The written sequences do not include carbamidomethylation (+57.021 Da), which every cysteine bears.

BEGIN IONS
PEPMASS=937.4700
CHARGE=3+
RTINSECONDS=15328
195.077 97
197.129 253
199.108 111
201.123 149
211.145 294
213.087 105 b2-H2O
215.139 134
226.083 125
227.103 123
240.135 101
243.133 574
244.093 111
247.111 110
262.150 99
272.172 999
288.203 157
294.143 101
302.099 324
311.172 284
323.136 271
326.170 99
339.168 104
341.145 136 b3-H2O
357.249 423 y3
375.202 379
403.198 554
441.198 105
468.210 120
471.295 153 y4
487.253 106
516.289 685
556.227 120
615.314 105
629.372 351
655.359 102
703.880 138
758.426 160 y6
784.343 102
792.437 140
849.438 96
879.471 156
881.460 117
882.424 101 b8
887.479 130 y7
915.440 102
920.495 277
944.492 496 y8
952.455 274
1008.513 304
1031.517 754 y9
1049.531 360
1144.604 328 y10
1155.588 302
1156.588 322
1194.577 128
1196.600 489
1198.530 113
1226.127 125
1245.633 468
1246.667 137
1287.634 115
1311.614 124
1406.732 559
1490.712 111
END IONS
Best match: ETQPPETVQN(+0.98)WIELLSGETWNPLK
Probability correct: 0.35
Other possibilities: ETQPPETVQNWIELLSGETWNPLK via the M+1 peak [0.35]; ETQPPETVQ(+0.98)NWIELLSGETWNPLK [0.20]
Protein: Golgi phosphoprotein 3 (GOLPH3, Q9H4A6)
Precursor neutral mass: 2809.388 Da

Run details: The analysed material came from Homo sapiens. Colon mucosa biopsies from ulcerative colitis patients (non-inflamed tissue) and healthy controls were profiled by label-free proteomics to study the host-microbial interacting surface. Ten patients and ten controls were sampled, and each biopsy was analysed in technical triplicate in one batch. Sample conditions: material: colon mucosa biopsy (sigmoid); clinical group: healthy control; method: nanoLC C18, Q Exactive Plus, positive DDA, label-free. Proteolytic enzyme: trypsin. Precursors were fragmented using HCD.